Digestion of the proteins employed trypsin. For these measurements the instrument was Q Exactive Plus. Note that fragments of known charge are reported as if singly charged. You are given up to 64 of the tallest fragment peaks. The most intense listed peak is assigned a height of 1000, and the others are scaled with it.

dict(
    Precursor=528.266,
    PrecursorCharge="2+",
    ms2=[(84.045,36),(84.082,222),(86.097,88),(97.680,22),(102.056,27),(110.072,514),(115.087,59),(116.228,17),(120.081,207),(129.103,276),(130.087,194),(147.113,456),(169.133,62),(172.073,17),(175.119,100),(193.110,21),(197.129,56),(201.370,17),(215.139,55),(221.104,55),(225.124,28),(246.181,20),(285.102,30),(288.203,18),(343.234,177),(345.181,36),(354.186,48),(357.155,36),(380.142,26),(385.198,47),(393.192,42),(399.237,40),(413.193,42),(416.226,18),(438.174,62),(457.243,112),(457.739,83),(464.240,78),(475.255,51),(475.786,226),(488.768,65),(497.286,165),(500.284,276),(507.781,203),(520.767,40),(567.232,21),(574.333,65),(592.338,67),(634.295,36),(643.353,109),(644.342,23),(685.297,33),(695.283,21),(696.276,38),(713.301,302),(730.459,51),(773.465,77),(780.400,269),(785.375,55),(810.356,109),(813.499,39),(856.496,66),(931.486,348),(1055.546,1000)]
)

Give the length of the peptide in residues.
10 residues in total.

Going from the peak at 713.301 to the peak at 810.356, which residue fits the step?
Gap: 97.055 | Match: proline (P) | Residue mass: 97.053

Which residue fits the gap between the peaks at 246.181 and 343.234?
The spacing comes out at 97.053. That corresponds to proline (P), residue mass 97.053.

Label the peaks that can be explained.
y1 +K at 147.113, y2 +V at 246.181, y3 +P at 343.234, y7 at 780.400, y8^2+ +F at 464.240, b4 at 413.193, b7 +NGE at 713.301, b7^2+ at 357.155, b8 +P at 810.356, y1-H2O at 129.103, y1-NH3 at 130.087, b6-NH3 at 567.232, b7-NH3 at 696.276, a4 at 385.198, int HNGE at 438.174, E-H2O immonium at 84.045, K-NH3 immonium at 84.082, E immonium at 102.056, H immonium at 110.072, F immonium at 120.081

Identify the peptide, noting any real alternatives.
AGFHNGEPVK, probability 99%

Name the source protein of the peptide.
Ribosomal protein uS12 methylthiotransferase RimO (rimO, A0A7H8UIW2), residues 207 to 216.

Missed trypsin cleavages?
None present.